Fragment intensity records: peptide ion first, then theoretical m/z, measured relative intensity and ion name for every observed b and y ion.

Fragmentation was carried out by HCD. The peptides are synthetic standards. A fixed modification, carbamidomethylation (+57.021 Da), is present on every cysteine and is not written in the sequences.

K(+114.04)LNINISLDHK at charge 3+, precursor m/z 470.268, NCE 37
{147.113, 0.100} "y1"
{235.640, 0.010} "b3^2"
{256.645, 0.020} "y4^2"
{284.172, 0.920} "y2"
{300.161, 0.040} "y5^2"
{349.203, 0.010} "b5^2"
{356.229, 0.300} "b2"
{356.703, 0.010} "y6^2"
{399.199, 0.340} "y3"
{470.272, 0.880} "b3"
{512.283, 0.320} "y4"
{583.356, 0.410} "b4"
{599.315, 1.000} "y5"
{697.399, 0.220} "b5"
{712.399, 0.250} "y6"
{826.442, 0.150} "y7"
{939.526, 0.030} "y8"
{1053.569, 0.020} "y9"

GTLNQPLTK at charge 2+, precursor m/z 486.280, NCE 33
{147.113, 0.170} "y1"
{159.076, 0.170} "b2"
{248.160, 0.360} "y2"
{361.245, 0.070} "y3"
{386.203, 0.040} "b4"
{407.245, 0.020} "y7^2"
{458.297, 1.000} "y4"
{514.262, 0.020} "b5"
{586.356, 0.100} "y5"
{700.399, 0.550} "y6"
{813.483, 0.240} "y7"

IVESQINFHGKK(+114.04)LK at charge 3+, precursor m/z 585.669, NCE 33
{147.113, 0.060} "y1"
{213.160, 0.290} "b2"
{260.197, 0.070} "y2"
{342.202, 0.030} "b3"
{412.759, 0.040} "y6^2"
{486.293, 0.030} "y7^2"
{502.335, 0.090} "y3"
{543.314, 0.110} "y8^2"
{557.293, 0.020} "b5"
{599.856, 0.160} "y9^2"
{630.430, 0.030} "y4"
{663.886, 0.070} "y10^2"
{687.451, 0.220} "y5"
{707.402, 0.440} "y11^2"
{748.404, 0.030} "b12^2"
{771.923, 1.000} "y12^2"
{821.457, 0.330} "y13^2"
{824.510, 0.200} "y6"
{971.578, 0.110} "y7"
{1085.621, 0.200} "y8"
{1198.705, 0.070} "y9"
{1413.796, 0.010} "y11"

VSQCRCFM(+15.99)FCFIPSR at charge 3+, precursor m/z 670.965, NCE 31
{175.119, 0.280} "y1"
{180.106, 0.040} "y3^2"
{187.108, 0.150} "b2"
{262.151, 0.080} "y2"
{359.204, 1.000} "y3"
{390.197, 0.070} "y6^2"
{463.731, 0.060} "y7^2"
{469.702, 0.050} "b7^2"
{472.288, 0.440} "y4"
{537.249, 0.050} "y8^2"
{543.220, 0.200} "b8^2"
{616.754, 0.100} "b9^2"
{619.356, 0.940} "y5"
{631.298, 0.090} "b5"
{768.849, 0.070} "y11^2"
{779.387, 0.600} "y6"
{791.329, 0.060} "b6"
{848.864, 0.270} "y12^2"
{912.894, 0.290} "y13^2"
{926.455, 0.530} "y7"
{938.397, 0.130} "b7"
{956.410, 0.410} "y14^2"
{1073.491, 0.050} "y8"
{1085.432, 0.120} "b8"
{1232.501, 0.050} "b9"

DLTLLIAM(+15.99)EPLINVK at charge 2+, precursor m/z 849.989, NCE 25
{147.113, 0.114} "y1"
{229.118, 0.045} "b2"
{246.181, 0.045} "y2"
{330.166, 0.182} "b3"
{360.224, 0.341} "y3"
{443.250, 0.341} "b4"
{473.308, 0.045} "y4"
{556.334, 0.500} "b5"
{669.418, 0.205} "b6"
{683.445, 0.273} "y6"
{685.410, 0.114} "y12^2"
{735.934, 0.045} "y13^2"
{740.455, 0.114} "b7"
{812.488, 0.159} "y7"
{887.491, 0.045} "b8"
{959.523, 0.341} "y8"
{1016.533, 0.159} "b9"
{1030.560, 1.000} "y9"
{1143.644, 0.705} "y10"
{1226.670, 0.045} "b11"
{1256.728, 0.295} "y11"
{1339.754, 0.045} "b12"

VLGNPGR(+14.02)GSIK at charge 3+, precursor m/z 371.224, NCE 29
{147.113, 0.310} "y1"
{213.160, 0.130} "b2"
{260.197, 0.050} "y2"
{364.724, 1.000} "y7^2"
{404.250, 0.020} "y4"
{421.746, 0.160} "y8^2"
{450.257, 0.680} "y9^2"
{506.799, 0.430} "y10^2"
{631.389, 0.130} "y6"
{728.441, 0.940} "y7"
{842.484, 0.060} "y8"
{899.506, 0.130} "y9"

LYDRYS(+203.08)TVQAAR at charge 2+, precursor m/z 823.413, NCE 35
{175.119, 0.660} "y1"
{317.193, 0.040} "y3"
{445.252, 0.050} "y4"
{548.283, 0.170} "b4"
{627.826, 1.000} "y9^2"
{645.368, 0.060} "y6"
{685.339, 0.170} "y10^2"
{766.871, 0.050} "y11^2"
{935.479, 0.050} "y7"
{1098.543, 0.220} "y8"
{1400.669, 0.140} "b10"

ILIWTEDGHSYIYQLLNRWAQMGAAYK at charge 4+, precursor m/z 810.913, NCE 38
{147.113, 0.430} "y1"
{227.175, 1.000} "b2"
{310.176, 0.500} "y2"
{340.259, 0.060} "b3"
{381.213, 0.210} "y3"
{452.250, 0.070} "y4"
{509.272, 0.140} "y5"
{526.339, 0.020} "b4"
{627.386, 0.040} "b5"
{640.312, 0.100} "y6"
{704.861, 0.020} "y12^2"
{761.403, 0.030} "y13^2"
{825.433, 0.020} "y14^2"
{905.771, 0.010} "y23^3"
{906.964, 0.040} "y15^2"
{963.506, 0.030} "y16^2"
{1025.487, 0.030} "y9"
{1030.528, 0.020} "b17^2"
{1045.038, 0.030} "y17^2"
{1088.554, 0.070} "y18^2"
{1181.588, 0.020} "y10"
{1185.594, 0.020} "y20^2"
{1295.631, 0.040} "y11"
{1307.629, 0.010} "y22^2"
{1358.153, 0.010} "y23^2"
{1408.715, 0.060} "y12"
{1521.799, 0.030} "y13"
{1649.858, 0.020} "y14"
{1812.921, 0.020} "y15"

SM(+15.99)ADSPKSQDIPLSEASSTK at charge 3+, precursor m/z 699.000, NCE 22
{235.075, 0.169} "b2"
{306.112, 0.051} "b3"
{421.139, 0.051} "b4"
{460.240, 1.000} "y9^2"
{493.262, 0.017} "y5"
{508.171, 0.051} "b5"
{516.782, 0.034} "y10^2"
{532.222, 0.356} "b10^2"
{588.764, 0.441} "b11^2"
{622.304, 0.034} "y6"
{637.290, 0.051} "b12^2"
{693.832, 0.034} "b13^2"
{709.336, 0.153} "y7"
{794.415, 0.034} "y15^2"
{822.420, 0.085} "y8"
{837.931, 0.051} "y16^2"
{895.444, 0.085} "y17^2"
{919.473, 0.966} "y9"
{930.963, 0.271} "y18^2"
{1063.436, 0.186} "b10"
{1176.520, 0.305} "b11"

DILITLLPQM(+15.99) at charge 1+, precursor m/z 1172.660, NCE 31
{166.053, 0.020} "y1"
{229.118, 0.100} "b2"
{294.112, 0.100} "y2"
{342.202, 0.370} "b3"
{391.165, 1.000} "y3"
{455.286, 0.140} "b4"
{504.249, 0.140} "y4"
{556.334, 0.270} "b5"
{669.418, 0.160} "b6"
{782.502, 0.020} "b7"

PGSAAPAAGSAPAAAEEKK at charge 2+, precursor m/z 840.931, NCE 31
{147.113, 0.070} "y1"
{155.081, 0.090} "b2"
{242.114, 0.180} "b3"
{275.208, 0.150} "y2"
{313.151, 0.550} "b4"
{384.188, 0.790} "b5"
{404.250, 0.080} "y3"
{481.241, 0.070} "b6"
{533.293, 0.090} "y4"
{552.278, 0.140} "b7"
{604.330, 0.100} "y5"
{623.315, 0.150} "b8"
{649.341, 0.510} "y14^2"
{675.367, 0.050} "y6"
{684.859, 0.100} "y15^2"
{767.368, 0.080} "b10"
{838.405, 0.090} "b11"
{843.457, 0.560} "y8"
{914.494, 0.160} "y9"
{1001.526, 0.130} "y10"
{1058.548, 0.460} "y11"
{1077.532, 0.040} "b14"
{1129.585, 0.280} "y12"
{1200.622, 0.120} "y13"
{1297.675, 1.000} "y14"
{1368.712, 0.070} "y15"

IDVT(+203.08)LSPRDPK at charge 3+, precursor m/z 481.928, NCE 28
{147.113, 0.080} "y1"
{229.118, 0.180} "b2"
{244.166, 1.000} "y2"
{328.187, 0.050} "b3"
{612.346, 0.160} "y5"
{699.378, 0.240} "y6"
{812.462, 0.130} "y7"

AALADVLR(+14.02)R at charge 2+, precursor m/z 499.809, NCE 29
{143.081, 0.100} "b2"
{175.119, 0.390} "y1"
{256.166, 0.240} "b3"
{279.198, 1.000} "y4^2"
{327.203, 0.050} "b4"
{336.711, 0.080} "y5^2"
{372.230, 0.070} "y6^2"
{428.772, 0.290} "y7^2"
{442.230, 0.070} "b5"
{464.290, 0.150} "y8^2"
{541.298, 0.080} "b6"
{557.388, 0.070} "y4"
{672.415, 0.070} "y5"
{743.452, 0.130} "y6"
{824.499, 0.270} "b8"
{856.536, 0.020} "y7"